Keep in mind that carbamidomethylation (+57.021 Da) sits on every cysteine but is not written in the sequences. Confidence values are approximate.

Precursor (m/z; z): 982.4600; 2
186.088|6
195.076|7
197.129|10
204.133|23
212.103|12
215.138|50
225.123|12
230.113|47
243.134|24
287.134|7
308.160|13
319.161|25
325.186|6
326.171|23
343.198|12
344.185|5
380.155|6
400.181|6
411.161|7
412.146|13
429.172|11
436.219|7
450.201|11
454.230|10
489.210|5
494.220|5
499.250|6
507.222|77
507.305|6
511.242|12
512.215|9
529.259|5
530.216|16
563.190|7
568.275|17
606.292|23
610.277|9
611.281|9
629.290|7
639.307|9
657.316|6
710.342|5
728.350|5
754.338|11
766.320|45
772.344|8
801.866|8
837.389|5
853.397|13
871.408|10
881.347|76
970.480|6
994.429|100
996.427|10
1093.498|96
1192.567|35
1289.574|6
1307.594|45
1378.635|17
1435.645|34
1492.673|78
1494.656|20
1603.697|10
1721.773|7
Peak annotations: 186.088 = int QG; 204.133 = y2; 212.103 = int TQ-H2O; 215.138 = a2; 225.123 = b2-H2O; 230.113 = int TQ; 243.134 = b2; 287.134 = int TQG; 319.161 = y3; 325.186 = int ITQ-H2O; 326.171 = b3-H2O; 343.198 = int ITQ; 344.185 = b3; 450.201 = y4; 454.230 = b4-H2O; 489.210 = y5-H2O; 507.222 = y5; 529.259 = b5; 568.275 = b6-H2O; 606.292 = y6; 639.307 = b7-H2O; 657.316 = b7; 754.338 = b8-H2O; 766.320 = y7; 772.344 = b8; 801.866 = y16-H2O^2; 853.397 = b9-H2O; 871.408 = b9; 881.347 = y8; 970.480 = b10; 994.429 = y9; 1093.498 = y10; 1192.567 = y11; 1289.574 = y12-H2O; 1307.594 = y12; 1378.635 = y13; 1435.645 = y14; 1492.673 = y15; 1603.697 = y16-NH3; 1721.773 = y17
Shortlist:
- EITQGGADVVIDCVGMDGK - 0.99
Modifications: only the fixed ones
Taxon: Bacillus atrophaeus

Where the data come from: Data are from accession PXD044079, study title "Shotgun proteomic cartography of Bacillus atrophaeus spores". The sample derives from Bacillus atrophaeus ATCC 9372. Experimental condition: strain: ATCC 9372; material: spores; extract: SDS-PAGE single band, trypsin digest. Protease: trypsin. Data were collected on Q Exactive HF.